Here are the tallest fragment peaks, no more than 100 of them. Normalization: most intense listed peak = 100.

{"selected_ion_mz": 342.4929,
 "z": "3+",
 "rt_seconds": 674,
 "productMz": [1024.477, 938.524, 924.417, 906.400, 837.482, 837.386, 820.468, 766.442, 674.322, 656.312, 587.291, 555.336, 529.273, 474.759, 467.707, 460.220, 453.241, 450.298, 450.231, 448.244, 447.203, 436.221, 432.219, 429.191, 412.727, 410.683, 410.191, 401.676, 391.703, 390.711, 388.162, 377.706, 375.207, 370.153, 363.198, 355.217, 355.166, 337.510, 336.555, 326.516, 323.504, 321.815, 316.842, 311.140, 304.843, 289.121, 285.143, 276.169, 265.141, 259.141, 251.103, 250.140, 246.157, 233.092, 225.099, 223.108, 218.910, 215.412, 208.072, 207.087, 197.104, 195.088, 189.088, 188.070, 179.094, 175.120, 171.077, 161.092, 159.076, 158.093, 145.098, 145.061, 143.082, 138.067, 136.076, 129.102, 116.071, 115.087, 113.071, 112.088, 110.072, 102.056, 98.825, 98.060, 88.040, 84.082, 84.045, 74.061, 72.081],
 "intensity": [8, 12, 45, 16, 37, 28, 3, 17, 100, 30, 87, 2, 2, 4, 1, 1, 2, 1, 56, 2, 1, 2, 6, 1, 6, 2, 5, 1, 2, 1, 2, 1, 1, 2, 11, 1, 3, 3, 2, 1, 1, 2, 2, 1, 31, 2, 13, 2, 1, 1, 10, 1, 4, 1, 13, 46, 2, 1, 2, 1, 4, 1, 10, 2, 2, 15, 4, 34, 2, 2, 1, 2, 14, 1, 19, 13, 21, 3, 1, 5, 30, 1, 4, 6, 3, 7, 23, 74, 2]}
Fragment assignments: {"a1": 74.061, "H immonium": 110.072, "R-NH3 immonium": 112.088, "Y immonium": 136.076, "y1-NH3": 158.093, "a2": 161.092, "b2-H2O": 171.077, "y1": 175.120, "b2": 189.088, "internal-SH-CO": 197.104, "internal-SH-H2O": 207.087, "internal-SY-CO": 223.108, "internal-SH": 225.099, "internal-SY-H2O": 233.092, "internal-SY": 251.103, "y2-NH3": 259.141, "y2": 276.169, "y5-H2O++": 285.143, "y3": 363.198, "internal-YSH-H2O": 370.153, "internal-YSH": 388.162, "y7-H2O++": 410.191, "y7-NH3++": 410.683, "y4-H2O": 432.219, "y4": 450.231, "y5": 587.291, "y6-H2O": 656.312, "y6": 674.322, "y7": 837.386, "y8-H2O": 906.400, "y8": 924.417}
Matches:
  TSYSHSSTR (confidence 0.99)
Modified residues: none
Theoretical neutral mass: 1024.4574 Da
Bonds covered: 8 of 8
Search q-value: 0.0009
Protein match: Golgi SNAP receptor complex member 1 (GOSR1, O95249)
Position in protein: 35-43

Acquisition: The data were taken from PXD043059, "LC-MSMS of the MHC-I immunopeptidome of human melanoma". Species: Homo sapiens. These peptides were analyzed without prior protease digestion. Measurements were performed with orbitrap as the instrument.